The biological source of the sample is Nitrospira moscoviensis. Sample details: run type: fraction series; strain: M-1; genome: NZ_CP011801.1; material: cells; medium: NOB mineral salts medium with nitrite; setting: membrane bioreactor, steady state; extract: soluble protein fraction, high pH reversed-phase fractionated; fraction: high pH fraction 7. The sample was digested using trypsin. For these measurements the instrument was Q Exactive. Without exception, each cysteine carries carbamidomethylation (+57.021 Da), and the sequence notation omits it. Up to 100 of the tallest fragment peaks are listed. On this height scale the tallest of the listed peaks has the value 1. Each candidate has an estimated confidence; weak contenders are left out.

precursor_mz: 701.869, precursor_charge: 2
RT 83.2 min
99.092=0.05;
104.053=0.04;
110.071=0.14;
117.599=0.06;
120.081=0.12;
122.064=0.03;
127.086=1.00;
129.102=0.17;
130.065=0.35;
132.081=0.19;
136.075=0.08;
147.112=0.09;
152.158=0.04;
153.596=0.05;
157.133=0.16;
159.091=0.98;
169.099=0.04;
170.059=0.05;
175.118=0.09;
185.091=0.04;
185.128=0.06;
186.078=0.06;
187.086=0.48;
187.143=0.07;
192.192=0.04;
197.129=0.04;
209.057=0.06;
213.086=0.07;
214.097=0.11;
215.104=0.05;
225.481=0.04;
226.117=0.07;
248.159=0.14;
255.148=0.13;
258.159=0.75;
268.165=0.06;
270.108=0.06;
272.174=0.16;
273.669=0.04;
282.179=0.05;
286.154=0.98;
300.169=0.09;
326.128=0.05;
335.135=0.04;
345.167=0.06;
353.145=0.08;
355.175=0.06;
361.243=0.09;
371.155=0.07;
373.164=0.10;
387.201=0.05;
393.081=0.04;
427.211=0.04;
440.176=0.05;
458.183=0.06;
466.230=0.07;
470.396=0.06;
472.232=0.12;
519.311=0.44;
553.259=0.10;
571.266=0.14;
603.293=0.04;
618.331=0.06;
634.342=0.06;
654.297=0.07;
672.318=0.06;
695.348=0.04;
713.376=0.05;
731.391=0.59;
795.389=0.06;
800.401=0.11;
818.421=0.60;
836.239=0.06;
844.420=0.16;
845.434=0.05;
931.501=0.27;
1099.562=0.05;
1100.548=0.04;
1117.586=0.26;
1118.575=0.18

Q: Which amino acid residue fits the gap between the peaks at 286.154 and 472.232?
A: A residue mass of 186.079, that of tryptophan (W), matches the observed gap of 186.078.

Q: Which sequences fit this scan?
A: VWWLSPDGTLTK
Estimated probability: 0.99

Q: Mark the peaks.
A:
y1-H2O: 129.102
y1: 147.112
imm. W: 159.091
internal-SP: 185.091
internal-PD: 213.086
y2: 248.159
a2: 258.159
internal-PDG: 270.108
internal-WL-CO: 272.174
b2: 286.154
internal-WL: 300.169
internal-WW-CO: 345.167
y3: 361.243
internal-PDGT: 371.155
internal-WW: 373.164
internal-WLS: 387.201
b3: 472.232
y5: 519.311
y6: 634.342
y7-H2O: 713.376
y7: 731.391
y8: 818.421
y9: 931.501
y10-NH3: 1100.548
y10: 1117.586

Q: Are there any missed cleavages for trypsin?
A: None.

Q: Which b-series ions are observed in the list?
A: b2 and b3.

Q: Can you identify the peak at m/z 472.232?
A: m/z: 472.232 | Ion: b3 | Description: the first 3 residues (VWW), charge 1+